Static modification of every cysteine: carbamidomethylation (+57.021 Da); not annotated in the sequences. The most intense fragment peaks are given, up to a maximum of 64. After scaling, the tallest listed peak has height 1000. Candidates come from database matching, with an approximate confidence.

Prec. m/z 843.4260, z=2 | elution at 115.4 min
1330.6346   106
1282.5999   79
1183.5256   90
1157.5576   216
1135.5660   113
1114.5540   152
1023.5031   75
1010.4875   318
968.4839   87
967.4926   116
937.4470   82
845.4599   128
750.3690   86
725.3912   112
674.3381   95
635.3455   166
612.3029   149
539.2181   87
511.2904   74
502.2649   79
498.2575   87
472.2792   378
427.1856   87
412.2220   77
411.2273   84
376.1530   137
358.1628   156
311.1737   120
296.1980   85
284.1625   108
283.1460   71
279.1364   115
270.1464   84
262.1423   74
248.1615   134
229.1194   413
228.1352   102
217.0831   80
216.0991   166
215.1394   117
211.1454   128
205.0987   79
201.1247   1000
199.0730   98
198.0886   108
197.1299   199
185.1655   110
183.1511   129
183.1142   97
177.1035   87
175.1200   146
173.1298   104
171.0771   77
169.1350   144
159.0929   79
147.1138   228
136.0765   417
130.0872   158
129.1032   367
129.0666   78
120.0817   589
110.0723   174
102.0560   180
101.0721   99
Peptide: GASLTVFPYDYPIDK (99%)
Mods: none; Calculated monoisotopic mass: 1684.8348 Da; Mass error: +1.5 ppm; Explained intensity: 40%; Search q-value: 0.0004; Protein: Carbamoyl phosphate synthase arginine-specific small chain (CPA1, Q5AML6); Location: 239-253; Measured neutral mass: 1684.837 Da
Ions assigned: {"a2": 101.0721, "imm F": 120.0817, "b2": 129.0666, "y1-H2O": 129.1032, "y1-NH3": 130.0872, "imm Y": 136.0765, "y1": 147.1138, "b3-H2O": 198.0886, "b3": 216.0991, "y2": 262.1423, "b4-H2O": 311.1737, "internal PYD": 376.1530, "b5-H2O": 412.2220, "y4": 472.2792, "b6-H2O": 511.2904, "internal PYDY": 539.2181, "y5": 635.3455, "y6": 750.3690, "y8": 1010.4875, "y9": 1157.5576}

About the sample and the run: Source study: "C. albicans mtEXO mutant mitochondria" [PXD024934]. The sample comes from Candida albicans. Experimental condition: material: isolated mitochondria; extract: FASP trypsin digest. The digesting enzyme was trypsin. The spectra come from LTQ Orbitrap Elite, and fragmentation was by HCD.